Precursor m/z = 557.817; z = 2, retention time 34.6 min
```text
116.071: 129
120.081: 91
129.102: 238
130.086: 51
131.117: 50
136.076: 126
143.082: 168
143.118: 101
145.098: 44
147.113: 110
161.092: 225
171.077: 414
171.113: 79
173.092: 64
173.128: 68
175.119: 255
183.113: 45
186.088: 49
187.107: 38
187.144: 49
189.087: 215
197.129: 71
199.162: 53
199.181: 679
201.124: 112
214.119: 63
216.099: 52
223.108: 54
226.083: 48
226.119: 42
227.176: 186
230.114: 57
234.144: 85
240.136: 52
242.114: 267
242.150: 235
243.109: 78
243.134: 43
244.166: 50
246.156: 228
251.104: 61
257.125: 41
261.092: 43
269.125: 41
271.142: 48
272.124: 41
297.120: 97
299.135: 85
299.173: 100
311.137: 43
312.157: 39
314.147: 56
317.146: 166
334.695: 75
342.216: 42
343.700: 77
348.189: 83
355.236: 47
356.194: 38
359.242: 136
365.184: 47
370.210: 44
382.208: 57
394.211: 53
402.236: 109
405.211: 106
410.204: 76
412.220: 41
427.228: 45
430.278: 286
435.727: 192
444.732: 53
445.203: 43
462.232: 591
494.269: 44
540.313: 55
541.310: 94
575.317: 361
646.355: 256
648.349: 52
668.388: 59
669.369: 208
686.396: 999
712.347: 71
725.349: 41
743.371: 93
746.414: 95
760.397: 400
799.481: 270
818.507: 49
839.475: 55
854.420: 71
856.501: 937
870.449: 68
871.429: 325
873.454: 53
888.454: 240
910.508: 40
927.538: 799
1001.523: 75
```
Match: LLQNALGGNSK (almost certain, 99%)
Modified residues: none; Theoretical neutral mass: 1113.6142 Da; Intensity explained: 34%; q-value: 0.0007; Measured neutral mass: 1113.619 Da; Order taken from the database: none
Interpreted peaks: 129.102 = y1-H2O, 130.086 = y1-NH3, 147.113 = y1, 199.181 = a2, 223.108 = y5-NH3 2+, 227.176 = b2, 234.144 = y2, 242.150 = internal ALG, 299.173 = internal NAL, 314.147 = internal QNA, 348.189 = y3, 355.236 = b3, 356.194 = internal LQN, 405.211 = y4, 435.727 = y9-H2O 2+, 444.732 = y9 2+, 445.203 = y5-NH3, 462.232 = y5, 540.313 = b5, 575.317 = y6, 646.355 = y7, 743.371 = y8-NH3, 760.397 = y8, 870.449 = y9-H2O, 871.429 = y9-NH3, 888.454 = y9
Likely interfering peptide: STAGLQQAIAR, charge 2, m/z 558.32; its peaks: 175.119 = y1, 189.087 = b2, 246.156 = y2, 317.146 = b4, 359.242 = y3, 430.278 = y4, 686.396 = y6, 799.481 = y7, 856.501 = y8, 927.538 = y9

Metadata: The sample was digested using trypsin. Data were collected on Orbitrap Fusion Lumos.